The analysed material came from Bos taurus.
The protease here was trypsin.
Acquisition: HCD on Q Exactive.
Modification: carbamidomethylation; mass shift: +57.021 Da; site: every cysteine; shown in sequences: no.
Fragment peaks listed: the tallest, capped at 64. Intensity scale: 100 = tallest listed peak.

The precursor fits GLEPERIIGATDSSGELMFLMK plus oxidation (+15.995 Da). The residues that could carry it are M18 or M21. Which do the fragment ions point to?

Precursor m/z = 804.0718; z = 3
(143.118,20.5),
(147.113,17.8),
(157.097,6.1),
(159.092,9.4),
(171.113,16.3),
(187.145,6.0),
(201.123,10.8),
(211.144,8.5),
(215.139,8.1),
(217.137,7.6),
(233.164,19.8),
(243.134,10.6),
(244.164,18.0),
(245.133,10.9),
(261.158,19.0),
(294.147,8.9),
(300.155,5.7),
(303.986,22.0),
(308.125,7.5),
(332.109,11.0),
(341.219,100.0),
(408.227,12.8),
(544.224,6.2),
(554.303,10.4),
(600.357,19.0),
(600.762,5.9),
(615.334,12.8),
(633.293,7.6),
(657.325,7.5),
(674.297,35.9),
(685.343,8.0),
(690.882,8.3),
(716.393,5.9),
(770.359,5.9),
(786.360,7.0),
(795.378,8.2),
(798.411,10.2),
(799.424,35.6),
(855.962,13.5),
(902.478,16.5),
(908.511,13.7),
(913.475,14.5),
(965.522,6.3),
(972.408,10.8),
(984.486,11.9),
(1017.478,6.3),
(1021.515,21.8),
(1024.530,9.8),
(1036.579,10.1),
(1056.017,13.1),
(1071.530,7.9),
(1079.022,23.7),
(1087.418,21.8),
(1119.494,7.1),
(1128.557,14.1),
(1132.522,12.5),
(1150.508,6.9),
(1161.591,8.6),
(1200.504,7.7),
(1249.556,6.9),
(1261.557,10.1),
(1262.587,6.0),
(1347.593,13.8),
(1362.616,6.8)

What is seen for y2 at 294.147 and y4 at 554.303 fits M21 and does not fit M18. The residue carrying it is M21: GLEPERIIGATDSSGELMFLM[Oxidation]K.

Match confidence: confident
Marked peaks: 143.118 is a2, 147.113 is y1, 171.113 is b2, 294.147 is y2, 300.155 is b3, 554.303 is y4, 685.343 is y5, 798.411 is y6, 908.511 is b8, 984.486 is y8, 1036.579 is b10, 1056.017 is y19 2+, 1071.530 is y9